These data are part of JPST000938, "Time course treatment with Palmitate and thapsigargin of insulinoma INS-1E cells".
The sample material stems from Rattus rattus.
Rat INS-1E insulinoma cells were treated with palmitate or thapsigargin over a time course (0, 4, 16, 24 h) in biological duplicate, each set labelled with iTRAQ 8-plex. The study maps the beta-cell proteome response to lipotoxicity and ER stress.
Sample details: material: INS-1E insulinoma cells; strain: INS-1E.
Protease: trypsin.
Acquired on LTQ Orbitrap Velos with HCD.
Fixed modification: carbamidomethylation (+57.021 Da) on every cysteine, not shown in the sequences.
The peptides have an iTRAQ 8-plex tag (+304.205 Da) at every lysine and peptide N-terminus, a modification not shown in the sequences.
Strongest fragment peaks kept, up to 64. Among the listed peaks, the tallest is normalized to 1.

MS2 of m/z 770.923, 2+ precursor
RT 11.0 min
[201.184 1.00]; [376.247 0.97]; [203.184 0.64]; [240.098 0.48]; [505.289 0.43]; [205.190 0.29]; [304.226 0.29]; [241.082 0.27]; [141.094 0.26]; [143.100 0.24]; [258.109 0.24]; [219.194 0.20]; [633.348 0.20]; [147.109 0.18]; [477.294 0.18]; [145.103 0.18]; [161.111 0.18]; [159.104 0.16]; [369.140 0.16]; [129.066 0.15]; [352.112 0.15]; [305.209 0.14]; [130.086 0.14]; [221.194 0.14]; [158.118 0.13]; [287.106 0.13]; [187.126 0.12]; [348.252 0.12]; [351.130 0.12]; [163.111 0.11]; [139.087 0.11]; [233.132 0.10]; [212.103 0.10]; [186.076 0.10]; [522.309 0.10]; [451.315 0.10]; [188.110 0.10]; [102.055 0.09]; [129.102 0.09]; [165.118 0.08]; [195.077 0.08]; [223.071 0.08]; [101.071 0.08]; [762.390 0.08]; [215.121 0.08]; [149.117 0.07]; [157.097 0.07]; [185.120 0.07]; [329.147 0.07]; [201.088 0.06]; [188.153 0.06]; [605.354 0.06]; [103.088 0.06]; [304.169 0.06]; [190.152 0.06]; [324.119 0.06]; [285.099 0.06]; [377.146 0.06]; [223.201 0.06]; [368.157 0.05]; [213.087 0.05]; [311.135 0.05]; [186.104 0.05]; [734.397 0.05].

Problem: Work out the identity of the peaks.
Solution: 101.071 (Imm-Q); 102.055 (Imm-E); 305.209 (cleaved tag); 311.135 (int(QEA-18)); 329.147 (int(QEA)); 348.252 (a1); 376.247 (b1); 451.315 (y1); 477.294 (a2); 505.289 (b2); 605.354 (a3); 633.348 (b3); 734.397 (a4); 762.390 (b4)

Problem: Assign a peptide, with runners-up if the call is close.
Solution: AEQEQEAK
Est. probability: 0.99

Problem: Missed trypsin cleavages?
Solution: Missed sites: 0.

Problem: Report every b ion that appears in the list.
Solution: b1, b2, b3 and b4.

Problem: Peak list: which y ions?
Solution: y1.

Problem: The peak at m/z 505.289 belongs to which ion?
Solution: Assignment for m/z 505.289: b2, i.e. the first 2 residues (AE), charge 1+.